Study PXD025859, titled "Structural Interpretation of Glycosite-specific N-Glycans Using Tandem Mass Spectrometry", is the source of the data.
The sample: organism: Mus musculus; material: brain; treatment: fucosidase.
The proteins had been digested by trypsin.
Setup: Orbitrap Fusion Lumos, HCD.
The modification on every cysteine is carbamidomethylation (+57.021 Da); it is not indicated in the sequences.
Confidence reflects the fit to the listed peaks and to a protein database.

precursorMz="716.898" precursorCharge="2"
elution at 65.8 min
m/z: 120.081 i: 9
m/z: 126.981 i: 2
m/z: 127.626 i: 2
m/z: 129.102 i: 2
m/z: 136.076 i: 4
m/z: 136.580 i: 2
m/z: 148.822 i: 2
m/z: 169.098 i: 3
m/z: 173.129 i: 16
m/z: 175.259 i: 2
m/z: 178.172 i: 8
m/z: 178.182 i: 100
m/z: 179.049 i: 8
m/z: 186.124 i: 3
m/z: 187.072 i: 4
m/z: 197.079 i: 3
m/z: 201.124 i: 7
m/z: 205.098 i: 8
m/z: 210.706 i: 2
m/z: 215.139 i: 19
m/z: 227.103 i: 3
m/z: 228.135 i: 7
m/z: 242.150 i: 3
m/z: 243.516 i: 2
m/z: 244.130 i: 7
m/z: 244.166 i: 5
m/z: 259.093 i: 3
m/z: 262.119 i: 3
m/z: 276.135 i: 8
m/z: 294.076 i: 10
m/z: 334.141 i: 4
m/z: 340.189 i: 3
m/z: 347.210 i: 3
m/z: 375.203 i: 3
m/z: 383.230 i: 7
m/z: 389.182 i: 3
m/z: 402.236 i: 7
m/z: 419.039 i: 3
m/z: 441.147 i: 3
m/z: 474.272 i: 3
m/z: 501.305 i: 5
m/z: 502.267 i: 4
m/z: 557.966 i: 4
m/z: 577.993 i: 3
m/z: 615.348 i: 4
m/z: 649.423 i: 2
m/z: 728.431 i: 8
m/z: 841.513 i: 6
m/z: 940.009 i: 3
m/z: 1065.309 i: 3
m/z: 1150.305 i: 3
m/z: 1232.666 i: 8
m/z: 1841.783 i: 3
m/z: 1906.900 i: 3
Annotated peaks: 402.236 y4 | 501.305 y5 | 615.348 y6 | 728.431 y7 | 841.513 y8 | 1232.666 y12 | 201.124 b2 | 129.102 y1-H2O | 173.129 a2 | 136.076 imm. Y
Best hit: SLGGNYLLNVGPTK (prob. 90%)
Modified residues: none; Formula: C64H105N17O20; Calculated monoisotopic mass: 1431.7722 Da; Bonds covered: 6 of 13; From protein: Tissue alpha-L-fucosidase (FUCA1, Q2KIM0); Protein positions: 333-346; Protein's organism: Bos taurus; Measured neutral mass: 1431.781 Da; Peptide ends: one end was not made by the enzyme